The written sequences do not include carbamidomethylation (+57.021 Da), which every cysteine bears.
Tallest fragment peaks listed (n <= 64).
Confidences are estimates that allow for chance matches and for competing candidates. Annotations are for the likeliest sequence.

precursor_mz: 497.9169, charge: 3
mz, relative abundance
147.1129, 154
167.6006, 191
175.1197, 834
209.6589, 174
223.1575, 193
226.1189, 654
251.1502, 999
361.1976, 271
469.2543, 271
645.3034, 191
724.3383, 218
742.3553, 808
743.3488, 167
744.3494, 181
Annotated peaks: y1 at 147.1129; a2 at 223.1575; b2 at 251.1502; b3-H2O at 361.1976; y5 at 645.3034; y6-H2O at 724.3383; y6 at 742.3553
Proposed peptide: HLQENKPTMEHK
ID confidence: fairly confident
Modifications: none | Chemical formula: C63H102N20O20S | Calculated monoisotopic mass: 1490.7300 Da | Precursor error: -0.8 ppm | Precursor neutral mass: 1490.729 Da

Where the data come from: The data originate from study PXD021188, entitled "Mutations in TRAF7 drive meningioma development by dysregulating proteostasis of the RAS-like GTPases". This sample is of Homo sapiens origin. Tryptic digests of meningeal cells; about 3 µg peptides on an Ultimate 3000 RSLCnano with in-house C18 column and 140 min gradient, coupled to a Q Exactive HF; data-dependent top-16 acquisition, positive mode, HCD. The proteins underwent trypsin digestion. Acquisition instrument: Q Exactive HF.